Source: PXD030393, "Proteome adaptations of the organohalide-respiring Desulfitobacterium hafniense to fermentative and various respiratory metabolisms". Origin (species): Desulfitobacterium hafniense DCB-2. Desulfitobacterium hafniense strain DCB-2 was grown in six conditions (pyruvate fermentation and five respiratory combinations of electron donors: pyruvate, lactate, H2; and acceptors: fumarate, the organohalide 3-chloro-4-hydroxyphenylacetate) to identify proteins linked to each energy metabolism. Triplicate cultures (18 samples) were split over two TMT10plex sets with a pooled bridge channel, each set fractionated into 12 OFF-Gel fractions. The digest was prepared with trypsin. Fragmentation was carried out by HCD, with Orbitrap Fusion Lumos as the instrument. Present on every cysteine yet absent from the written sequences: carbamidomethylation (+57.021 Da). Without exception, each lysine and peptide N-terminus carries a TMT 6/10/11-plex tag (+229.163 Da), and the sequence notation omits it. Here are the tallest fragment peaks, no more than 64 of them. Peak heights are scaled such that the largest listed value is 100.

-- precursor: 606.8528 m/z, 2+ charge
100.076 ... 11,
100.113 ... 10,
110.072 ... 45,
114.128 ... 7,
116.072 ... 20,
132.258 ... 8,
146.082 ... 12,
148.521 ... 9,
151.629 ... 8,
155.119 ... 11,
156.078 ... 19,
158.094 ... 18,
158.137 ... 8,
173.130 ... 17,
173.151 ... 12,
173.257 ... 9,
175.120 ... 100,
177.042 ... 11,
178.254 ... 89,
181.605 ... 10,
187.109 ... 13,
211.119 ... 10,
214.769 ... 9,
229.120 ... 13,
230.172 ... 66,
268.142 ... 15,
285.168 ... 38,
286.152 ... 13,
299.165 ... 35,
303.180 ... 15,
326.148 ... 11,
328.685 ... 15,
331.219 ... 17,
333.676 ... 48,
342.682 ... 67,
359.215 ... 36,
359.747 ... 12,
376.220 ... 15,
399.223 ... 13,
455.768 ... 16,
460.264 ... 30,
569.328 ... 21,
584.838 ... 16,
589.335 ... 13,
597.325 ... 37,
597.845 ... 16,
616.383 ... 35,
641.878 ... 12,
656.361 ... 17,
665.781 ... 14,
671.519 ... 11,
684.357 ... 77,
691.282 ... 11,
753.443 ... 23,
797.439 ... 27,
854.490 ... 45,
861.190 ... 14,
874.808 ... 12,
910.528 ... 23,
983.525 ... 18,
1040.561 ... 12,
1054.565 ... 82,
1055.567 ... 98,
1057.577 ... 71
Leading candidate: ETHSILQR, probability 99%
Formula: C49[13C]4H90N15[15N]O16; Calculated monoisotopic mass: 1211.6825 Da; Error: +7.0 ppm; Explained intensity: 52%; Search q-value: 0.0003; Source protein: Flagellin (Dhaf_4189, B8FTV4); Position in protein: 82-89; Taxon: Desulfitobacterium hafniense; Peptide ends: one end was not made by the enzyme
Peak labels: 175.120 y1 +R | 303.180 y2 +Q | 616.383 y5 +SIL | 753.443 y6 +H | 854.490 y7 +T | 359.215 b1 +E | 460.264 b2 +T | 597.325 b3 +H | 684.357 b4 +S | 342.682 b4^2 | 797.439 b5 +I | 399.223 b5^2 | 910.528 b6 +L | 455.768 b6^2 | 158.094 y1-17 | 285.168 y2-18 | 286.152 y2-17 | 333.676 b4-18^2 | 331.219 a1 | 569.328 a3 | 656.361 a4 | 597.845 prec-18^2 | 326.148 THS internal | 110.072 imm H | 230.172 whole tag